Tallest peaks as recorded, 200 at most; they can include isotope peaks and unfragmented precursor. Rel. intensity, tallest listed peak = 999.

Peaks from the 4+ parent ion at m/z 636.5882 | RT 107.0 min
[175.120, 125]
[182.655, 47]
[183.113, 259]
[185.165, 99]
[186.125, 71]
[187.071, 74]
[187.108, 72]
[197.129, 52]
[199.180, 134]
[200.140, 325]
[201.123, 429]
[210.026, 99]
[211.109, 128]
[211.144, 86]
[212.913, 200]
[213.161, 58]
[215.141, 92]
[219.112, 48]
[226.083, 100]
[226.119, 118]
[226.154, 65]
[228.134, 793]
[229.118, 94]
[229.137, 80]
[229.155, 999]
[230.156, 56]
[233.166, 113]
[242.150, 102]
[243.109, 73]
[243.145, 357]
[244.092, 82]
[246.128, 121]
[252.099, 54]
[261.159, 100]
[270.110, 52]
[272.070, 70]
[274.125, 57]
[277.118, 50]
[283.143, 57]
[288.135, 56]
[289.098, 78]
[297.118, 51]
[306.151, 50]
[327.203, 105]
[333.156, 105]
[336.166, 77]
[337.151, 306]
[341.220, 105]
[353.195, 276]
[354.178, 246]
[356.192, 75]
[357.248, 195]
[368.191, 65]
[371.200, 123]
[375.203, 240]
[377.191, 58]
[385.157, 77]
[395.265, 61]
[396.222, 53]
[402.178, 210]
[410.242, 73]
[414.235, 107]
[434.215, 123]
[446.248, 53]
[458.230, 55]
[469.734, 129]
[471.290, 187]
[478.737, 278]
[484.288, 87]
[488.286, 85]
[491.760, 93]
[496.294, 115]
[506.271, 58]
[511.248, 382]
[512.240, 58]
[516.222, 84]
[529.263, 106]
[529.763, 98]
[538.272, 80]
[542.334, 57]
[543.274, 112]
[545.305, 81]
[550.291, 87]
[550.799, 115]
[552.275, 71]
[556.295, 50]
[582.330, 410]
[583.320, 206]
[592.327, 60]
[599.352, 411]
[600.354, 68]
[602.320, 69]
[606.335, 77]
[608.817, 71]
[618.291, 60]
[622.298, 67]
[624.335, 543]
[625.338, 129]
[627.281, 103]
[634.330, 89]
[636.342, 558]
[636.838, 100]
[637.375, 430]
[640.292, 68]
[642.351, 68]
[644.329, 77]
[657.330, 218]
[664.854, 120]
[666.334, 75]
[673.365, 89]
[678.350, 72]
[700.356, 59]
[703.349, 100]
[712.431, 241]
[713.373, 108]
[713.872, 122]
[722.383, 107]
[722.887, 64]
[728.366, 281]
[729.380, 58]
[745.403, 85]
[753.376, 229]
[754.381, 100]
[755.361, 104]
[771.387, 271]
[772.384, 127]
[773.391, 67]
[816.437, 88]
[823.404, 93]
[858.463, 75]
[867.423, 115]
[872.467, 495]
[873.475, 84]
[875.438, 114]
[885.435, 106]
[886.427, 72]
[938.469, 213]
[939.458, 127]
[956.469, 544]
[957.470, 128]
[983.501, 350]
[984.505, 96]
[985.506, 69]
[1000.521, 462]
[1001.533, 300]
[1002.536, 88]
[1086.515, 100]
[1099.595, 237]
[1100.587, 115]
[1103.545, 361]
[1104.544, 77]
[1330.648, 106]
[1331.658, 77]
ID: EVKGDLENAFLNLVQC[Carbamidomethyl]IQNKPL selected as M+1, probability 85%; or other, probability 15%
Matched intensity: 69% | Backbone bonds with an ion: 18 of 21 | Protein: Annexin A2 (ANXA2, P07355) | Protein positions: 247-268 | Taxon: Homo sapiens
Fragment ions: 229.155 is y2, 228.134 is internal-LN, 636.342 is precursor^4+, 956.469 is b9, 624.335 is b6-H2O, 872.467 is y7, 1000.521 is y8, 201.123 is a2, 599.352 is y5, 582.330 is y5-NH3, 511.248 is b5-H2O, 1103.545 is b10, 243.145 is internal-NK, 983.501 is y8-NH3, 200.140 is internal-LN-CO, 1001.533 is y8 13C, 478.737 is b9^2+, 771.387 is b7, 712.431 is y6, 375.203 is internal-FLN, 1099.595 is y9, 753.376 is b7-H2O, 657.330 is b12-NH3^2+, 938.469 is b9-H2O, 402.178 is internal-QC[Carbamidomethyl]I, 357.248 is y3, 471.290 is y4, 625.338 is b6-H2O 13C, 469.734 is b9-H2O^2+, 211.109 is b2-H2O, 957.470 is b9 13C, 939.458 is b9-NH3, 772.384 is b7 13C, 434.215 is b8-H2O^2+, 713.872 is b13-NH3^2+, 867.423 is b8-H2O, 233.166 is internal-FL-CO, 543.274 is b10-H2O^2+, 713.373 is b13-H2O^2+, 414.235 is b4, 722.383 is b13^2+, 1330.648 is b12, 529.263 is b5, 885.435 is b8, 333.156 is internal-NAF, 341.220 is internal-LNL, 327.203 is internal-NLV, 242.150 is internal-IQ, 1086.515 is b10-NH3, 226.083 is internal-EN-H2O, 261.159 is internal-FL, 754.381 is b7-H2O 13C, 185.165 is internal-LV-CO, 984.505 is y8-NH3 13C, 229.118 is b2, 1002.536 is y8 13C2, 550.291 is y9^2+, 484.288 is internal-IQNK, 211.144 is y2-H2O, 488.286 is internal-FLNL, 516.222 is internal-C[Carbamidomethyl]IQN, 873.475 is y7 13C, 244.092 is internal-EN, 229.137 is internal-LN 13C, 289.098 is internal-QC[Carbamidomethyl], 1104.544 is b10 13C, 1331.658 is b12 13C, 356.192 is internal-IQN, 243.109 is internal-QN, 552.275 is b10^2+, 186.125 is internal-KG, 608.817 is b11^2+, 985.506 is y8-NH3 13C2, 642.351 is b6, 600.354 is y5 13C, 773.391 is b7 13C2, 226.154 is internal-KP, 722.887 is b13^2+ 13C, 512.240 is b5-NH3, 213.161 is internal-LV, 377.191 is b7-H2O^2+, 230.156 is y2 13C, 396.222 is b4-H2O, 219.112 is internal-AF

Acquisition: The sample derives from Homo sapiens. Conditions of this sample: material: lung tissue; clinical group: adjacent non-malignant lung tissue; method: nanoLC-MS/MS, Q Exactive Plus, data-dependent, label-free. Fragmented by HCD.